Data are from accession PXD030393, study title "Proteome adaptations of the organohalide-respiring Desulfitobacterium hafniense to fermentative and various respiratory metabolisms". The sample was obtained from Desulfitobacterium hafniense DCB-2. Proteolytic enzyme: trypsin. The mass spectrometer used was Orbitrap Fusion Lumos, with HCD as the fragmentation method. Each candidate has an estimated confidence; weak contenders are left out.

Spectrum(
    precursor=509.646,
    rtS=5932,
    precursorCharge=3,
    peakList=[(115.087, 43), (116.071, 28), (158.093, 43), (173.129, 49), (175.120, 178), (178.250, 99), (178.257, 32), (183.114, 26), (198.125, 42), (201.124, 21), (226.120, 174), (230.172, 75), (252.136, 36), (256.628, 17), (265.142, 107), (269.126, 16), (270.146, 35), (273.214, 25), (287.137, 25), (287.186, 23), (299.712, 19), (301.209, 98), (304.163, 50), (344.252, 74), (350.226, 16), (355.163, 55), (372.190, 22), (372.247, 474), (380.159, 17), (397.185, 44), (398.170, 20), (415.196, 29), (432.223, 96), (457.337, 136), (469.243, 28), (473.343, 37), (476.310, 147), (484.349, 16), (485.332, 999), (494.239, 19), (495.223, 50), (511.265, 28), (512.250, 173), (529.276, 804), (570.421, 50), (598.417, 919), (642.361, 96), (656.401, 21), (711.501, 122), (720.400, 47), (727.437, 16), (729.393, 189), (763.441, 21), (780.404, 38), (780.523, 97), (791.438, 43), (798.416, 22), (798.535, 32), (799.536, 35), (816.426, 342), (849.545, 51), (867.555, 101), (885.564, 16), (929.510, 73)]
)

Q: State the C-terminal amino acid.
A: Arginine (R).

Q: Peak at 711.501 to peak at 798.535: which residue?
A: The interval measures 87.034 and matches serine (S), residue mass 87.032.

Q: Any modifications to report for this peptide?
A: Yes, a TMT 6/10/11-plex tag on the N-terminus.

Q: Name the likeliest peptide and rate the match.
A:
1. (tmt)-AAILLSSLPQER, 99%

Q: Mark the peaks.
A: 175.120 y1, 304.163 y2, 432.223 y3, 529.276 y4, 265.142 y4++, 642.361 y5, 729.393 y6, 816.426 y7, 929.510 y8, 301.209 b1, 372.247 b2, 485.332 b3, 598.417 b4, 711.501 b5, 798.535 b6, 885.564 b7, 158.093 y1-NH3, 287.137 y2-NH3, 415.196 y3-NH3, 511.265 y4-H2O, 512.250 y4-NH3, 256.628 y4-NH3++, 798.416 y7-H2O, 780.523 b6-H2O, 867.555 b7-H2O, 273.214 a1, 344.252 a2, 457.337 a3, 570.421 a4, 173.129 internal LS-CO, 183.114 internal LS-H2O, 198.125 internal PQ-CO, 201.124 internal LS, 226.120 internal PQ, 355.163 internal PQE, 230.172 tag ion

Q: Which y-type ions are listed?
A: y1, y2, y3, y4, y5, y6, y7 and y8.

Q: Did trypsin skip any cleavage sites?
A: No missed sites.